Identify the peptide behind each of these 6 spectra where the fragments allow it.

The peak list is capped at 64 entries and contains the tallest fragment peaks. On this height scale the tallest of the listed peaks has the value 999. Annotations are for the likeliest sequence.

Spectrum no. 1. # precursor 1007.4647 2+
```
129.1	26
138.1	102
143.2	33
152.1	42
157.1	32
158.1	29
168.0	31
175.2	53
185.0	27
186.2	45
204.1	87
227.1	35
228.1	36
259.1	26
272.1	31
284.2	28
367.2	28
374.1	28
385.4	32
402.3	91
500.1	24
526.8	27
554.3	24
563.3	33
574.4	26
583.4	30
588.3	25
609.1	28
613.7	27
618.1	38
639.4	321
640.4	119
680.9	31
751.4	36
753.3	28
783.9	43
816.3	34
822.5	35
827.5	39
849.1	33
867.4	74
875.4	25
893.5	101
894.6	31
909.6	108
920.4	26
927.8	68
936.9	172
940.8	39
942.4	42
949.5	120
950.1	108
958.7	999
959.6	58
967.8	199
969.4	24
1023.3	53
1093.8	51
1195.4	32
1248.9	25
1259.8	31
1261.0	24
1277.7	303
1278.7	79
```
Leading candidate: no confident match

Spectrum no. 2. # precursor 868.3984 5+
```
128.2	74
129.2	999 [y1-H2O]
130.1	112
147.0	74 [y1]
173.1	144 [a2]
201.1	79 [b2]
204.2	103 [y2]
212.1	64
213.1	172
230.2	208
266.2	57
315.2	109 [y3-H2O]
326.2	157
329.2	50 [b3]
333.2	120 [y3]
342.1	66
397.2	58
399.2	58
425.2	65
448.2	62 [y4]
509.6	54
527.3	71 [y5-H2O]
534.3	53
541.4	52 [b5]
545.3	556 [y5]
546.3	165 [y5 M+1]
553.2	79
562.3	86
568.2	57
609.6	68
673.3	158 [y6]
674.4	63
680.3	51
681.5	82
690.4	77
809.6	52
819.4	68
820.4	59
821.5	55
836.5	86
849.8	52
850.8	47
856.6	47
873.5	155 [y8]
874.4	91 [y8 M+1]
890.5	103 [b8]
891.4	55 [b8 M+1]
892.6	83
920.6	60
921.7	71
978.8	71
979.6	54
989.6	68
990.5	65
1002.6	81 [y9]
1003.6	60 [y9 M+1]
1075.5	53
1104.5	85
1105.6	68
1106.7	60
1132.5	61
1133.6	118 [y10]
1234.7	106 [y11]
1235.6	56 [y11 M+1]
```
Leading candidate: VTKPDLVHQEAVDKEESYESS[+79.9663]GEHESLTMESLKPDEGK
Estimated confidence: 25%
Alternatives: VTKPDLVHQEAVDKEESYES[+79.9663]SGEHESLTMESLKPDEGK (confidence 25%); VTKPDLVHQEAVDKEES[+79.9663]YESSGEHESLTMESLKPDEGK (confidence 25%); VTKPDLVHQEAVDKEESYESSGEHES[+79.9663]LTMESLKPDEGK (confidence 15%)
Localization is not certain.

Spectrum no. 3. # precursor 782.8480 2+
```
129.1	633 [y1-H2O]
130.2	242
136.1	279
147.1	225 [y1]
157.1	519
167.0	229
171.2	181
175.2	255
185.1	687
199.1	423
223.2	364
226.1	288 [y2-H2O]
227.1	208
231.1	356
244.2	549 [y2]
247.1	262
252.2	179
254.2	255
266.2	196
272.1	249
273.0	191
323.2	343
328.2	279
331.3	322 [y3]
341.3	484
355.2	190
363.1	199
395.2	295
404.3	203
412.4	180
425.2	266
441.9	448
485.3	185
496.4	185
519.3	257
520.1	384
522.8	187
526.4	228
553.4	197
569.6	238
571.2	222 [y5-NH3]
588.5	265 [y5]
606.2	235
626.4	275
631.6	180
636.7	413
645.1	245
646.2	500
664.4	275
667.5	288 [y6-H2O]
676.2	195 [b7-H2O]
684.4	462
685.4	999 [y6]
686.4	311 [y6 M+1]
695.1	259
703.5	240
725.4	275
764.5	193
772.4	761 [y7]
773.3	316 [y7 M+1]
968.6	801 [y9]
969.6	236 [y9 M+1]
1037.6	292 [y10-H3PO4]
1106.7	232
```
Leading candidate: GTPSSS[+79.9663]PVSPQESPK
Estimated confidence: 75%
Alternatives: GTPS[+79.9663]SSPVSPQESPK (confidence 15%); GTPSS[+79.9663]SPVSPQESPK (confidence 5%)
Localization is not certain.

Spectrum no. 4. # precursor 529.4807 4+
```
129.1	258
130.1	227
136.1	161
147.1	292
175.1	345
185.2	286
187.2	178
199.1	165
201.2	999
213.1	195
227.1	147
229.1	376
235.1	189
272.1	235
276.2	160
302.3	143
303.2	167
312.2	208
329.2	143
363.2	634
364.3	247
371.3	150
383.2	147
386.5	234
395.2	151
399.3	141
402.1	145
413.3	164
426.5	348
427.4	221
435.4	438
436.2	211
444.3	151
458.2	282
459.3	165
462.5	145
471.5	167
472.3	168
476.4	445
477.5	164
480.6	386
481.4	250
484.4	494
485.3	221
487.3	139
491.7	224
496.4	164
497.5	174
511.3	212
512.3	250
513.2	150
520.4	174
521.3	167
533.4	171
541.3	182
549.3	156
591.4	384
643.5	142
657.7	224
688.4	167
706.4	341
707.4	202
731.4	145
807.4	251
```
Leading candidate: unknown

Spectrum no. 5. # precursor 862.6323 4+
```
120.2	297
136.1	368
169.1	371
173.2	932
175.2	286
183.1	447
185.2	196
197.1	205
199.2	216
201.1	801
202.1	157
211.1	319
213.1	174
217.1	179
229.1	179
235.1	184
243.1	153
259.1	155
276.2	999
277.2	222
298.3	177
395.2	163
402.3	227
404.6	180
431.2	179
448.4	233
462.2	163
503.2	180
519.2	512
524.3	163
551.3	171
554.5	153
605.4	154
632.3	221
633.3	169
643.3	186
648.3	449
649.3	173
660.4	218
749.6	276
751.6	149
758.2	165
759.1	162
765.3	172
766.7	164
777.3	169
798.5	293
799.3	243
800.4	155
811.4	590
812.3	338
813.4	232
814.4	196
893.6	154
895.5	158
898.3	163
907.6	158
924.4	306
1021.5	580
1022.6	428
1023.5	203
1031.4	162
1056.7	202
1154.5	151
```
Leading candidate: unknown

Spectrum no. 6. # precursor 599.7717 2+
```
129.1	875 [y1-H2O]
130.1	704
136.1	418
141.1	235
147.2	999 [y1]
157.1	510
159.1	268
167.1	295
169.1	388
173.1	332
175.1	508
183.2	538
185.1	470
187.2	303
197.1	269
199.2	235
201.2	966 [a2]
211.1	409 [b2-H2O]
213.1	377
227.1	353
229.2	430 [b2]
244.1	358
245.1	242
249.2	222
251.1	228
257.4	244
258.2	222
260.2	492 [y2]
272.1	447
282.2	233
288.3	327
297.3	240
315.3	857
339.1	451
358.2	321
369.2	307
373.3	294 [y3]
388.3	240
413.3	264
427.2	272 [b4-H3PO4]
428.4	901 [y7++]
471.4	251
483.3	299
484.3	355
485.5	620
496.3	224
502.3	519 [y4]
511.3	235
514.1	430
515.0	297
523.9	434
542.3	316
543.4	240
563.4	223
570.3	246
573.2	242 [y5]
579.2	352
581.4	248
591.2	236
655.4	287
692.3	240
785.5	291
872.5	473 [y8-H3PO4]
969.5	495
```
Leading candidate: NNDT[+79.9663]TAELIK
Estimated confidence: 60%
Alternatives: NNDTT[+79.9663]AELIK (confidence 40%)
Localization is not certain.

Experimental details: The material is from Mus musculus. Measured on Orbitrap Fusion Lumos. Fragment masses are of low resolution, good to about 0.5 m/z.